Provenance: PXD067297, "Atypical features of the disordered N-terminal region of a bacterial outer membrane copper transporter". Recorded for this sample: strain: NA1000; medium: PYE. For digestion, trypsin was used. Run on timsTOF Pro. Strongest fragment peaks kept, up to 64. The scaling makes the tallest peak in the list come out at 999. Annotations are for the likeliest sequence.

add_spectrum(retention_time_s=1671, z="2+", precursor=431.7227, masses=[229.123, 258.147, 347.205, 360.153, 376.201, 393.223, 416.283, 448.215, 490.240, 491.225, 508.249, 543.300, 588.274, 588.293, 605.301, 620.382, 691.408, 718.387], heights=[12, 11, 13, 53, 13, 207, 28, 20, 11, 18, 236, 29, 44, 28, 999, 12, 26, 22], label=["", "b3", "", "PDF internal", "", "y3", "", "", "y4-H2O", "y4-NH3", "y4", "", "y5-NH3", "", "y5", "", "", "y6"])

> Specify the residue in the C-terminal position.
Arginine (R).

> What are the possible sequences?
SGIPDFAR - almost certain

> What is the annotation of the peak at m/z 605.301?
Assignment for m/z 605.301: y5, i.e. the last 5 residues (PDFAR), charge 1+.

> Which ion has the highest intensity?
mz=605.301; ion=y5; description=the last 5 residues (PDFAR), charge 1+

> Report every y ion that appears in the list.
y3, y4, y5 and y6.